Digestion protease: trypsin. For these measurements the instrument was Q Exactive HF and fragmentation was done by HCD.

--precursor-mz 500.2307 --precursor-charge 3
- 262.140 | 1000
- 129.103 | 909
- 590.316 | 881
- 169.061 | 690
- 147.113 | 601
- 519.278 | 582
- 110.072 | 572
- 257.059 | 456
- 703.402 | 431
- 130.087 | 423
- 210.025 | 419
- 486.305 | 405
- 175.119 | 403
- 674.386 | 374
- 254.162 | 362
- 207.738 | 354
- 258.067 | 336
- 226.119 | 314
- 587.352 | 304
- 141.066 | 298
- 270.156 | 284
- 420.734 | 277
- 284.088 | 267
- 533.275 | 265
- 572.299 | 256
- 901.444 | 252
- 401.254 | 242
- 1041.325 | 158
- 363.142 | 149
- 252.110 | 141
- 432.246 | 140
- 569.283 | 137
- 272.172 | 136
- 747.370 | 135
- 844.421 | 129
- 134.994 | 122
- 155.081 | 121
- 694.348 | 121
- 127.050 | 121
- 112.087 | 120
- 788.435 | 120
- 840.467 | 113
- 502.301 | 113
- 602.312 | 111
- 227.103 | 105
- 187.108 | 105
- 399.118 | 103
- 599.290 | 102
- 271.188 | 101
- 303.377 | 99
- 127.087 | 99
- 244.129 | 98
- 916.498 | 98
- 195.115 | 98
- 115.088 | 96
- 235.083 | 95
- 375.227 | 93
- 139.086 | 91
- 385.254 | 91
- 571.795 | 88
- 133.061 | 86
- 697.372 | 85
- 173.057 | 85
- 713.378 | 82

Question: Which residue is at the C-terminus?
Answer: That is lysine (K).

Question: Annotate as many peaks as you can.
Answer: 147.11: y1 +K, 262.14: y2 +D, 375.23: y3 +I, 432.25: y4 +G, 519.28: y5 +S, 590.32: y6 +A, 703.40: y7 +I, 840.47: y8 +H, 420.73: y8++, 599.29: y11++ +DQN, 129.10: y1-H2O, 130.09: y1-NH3, 244.13: y2-H2O, 572.30: y6-H2O, 533.28: y10-NH3++, 169.06: b2-H2O, 284.09: b3-H2O, 399.12: b4-H2O, 173.06: internal GD, 252.11: internal NH, 110.07: immonium H

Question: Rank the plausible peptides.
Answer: EGDDQNHIASGIDK, 0.99

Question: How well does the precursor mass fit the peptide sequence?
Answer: A theoretical m/z of 500.2305 puts the error at +0.5 ppm.

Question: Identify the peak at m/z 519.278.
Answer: The ion y5 gives the peak at m/z 519.278; it corresponds to the last 5 residues (SGIDK), charge 1+.